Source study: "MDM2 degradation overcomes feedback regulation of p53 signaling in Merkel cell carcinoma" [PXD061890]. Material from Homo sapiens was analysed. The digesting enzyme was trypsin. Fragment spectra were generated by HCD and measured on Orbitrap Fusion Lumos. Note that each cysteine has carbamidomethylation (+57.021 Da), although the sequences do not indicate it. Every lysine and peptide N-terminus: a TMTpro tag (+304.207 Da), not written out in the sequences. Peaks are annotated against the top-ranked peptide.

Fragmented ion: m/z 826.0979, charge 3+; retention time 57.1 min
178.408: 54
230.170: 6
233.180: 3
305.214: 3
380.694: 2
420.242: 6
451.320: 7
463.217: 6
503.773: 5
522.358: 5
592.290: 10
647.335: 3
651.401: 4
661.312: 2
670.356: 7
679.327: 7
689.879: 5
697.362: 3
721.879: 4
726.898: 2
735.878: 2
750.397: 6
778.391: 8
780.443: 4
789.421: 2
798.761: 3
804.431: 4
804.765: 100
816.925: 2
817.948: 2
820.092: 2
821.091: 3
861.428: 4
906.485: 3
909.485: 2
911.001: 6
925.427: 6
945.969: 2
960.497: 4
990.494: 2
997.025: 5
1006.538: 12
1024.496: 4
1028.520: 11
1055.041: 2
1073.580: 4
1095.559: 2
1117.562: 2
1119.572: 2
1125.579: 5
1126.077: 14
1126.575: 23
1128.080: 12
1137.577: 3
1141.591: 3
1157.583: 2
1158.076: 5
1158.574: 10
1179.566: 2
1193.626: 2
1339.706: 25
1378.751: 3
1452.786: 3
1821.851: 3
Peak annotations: no ion series assigned
Plausible peptides: no peptide assigned
Precursor neutral mass: 2475.272 Da